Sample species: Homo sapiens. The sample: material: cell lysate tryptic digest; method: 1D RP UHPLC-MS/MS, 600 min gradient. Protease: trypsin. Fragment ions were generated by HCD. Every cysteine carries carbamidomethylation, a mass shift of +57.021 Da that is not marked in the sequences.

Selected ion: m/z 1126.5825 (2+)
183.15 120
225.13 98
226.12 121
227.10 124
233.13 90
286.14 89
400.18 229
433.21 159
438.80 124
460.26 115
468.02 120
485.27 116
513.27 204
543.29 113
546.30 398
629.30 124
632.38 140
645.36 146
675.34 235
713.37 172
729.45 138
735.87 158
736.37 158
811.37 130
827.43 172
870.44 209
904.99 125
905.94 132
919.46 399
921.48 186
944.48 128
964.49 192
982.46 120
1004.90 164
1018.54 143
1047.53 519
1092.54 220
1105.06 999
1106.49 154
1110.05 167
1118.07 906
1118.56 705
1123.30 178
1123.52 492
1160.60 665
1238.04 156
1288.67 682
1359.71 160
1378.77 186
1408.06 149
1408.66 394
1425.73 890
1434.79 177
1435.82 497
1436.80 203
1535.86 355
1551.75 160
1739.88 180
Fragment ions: y(4) at 433.21; y(5) at 546.30; y(6) at 675.34; y(8) at 919.46; y(9) at 1047.53; y(10) at 1160.60; y(11) at 1288.67; y(12) at 1425.73; y(12)²⁺ at 713.37; y(15) at 1739.88; y(15)²⁺ at 870.44; b(2) at 286.14; b(3) at 400.18; b(4) at 513.27; b(7) at 827.43; b(8) at 964.49; b(9) at 1092.54; a(4) at 485.27; p-NH3²⁺ at 1118.07
Match: (carb)-IENLSNLHQLQMLELGSNR
Estimated probability: 99%
Formula: C94H158N30O32S | Precursor error: +5.6 ppm | Cleavages seen: 11 of 18 | Species: Homo sapiens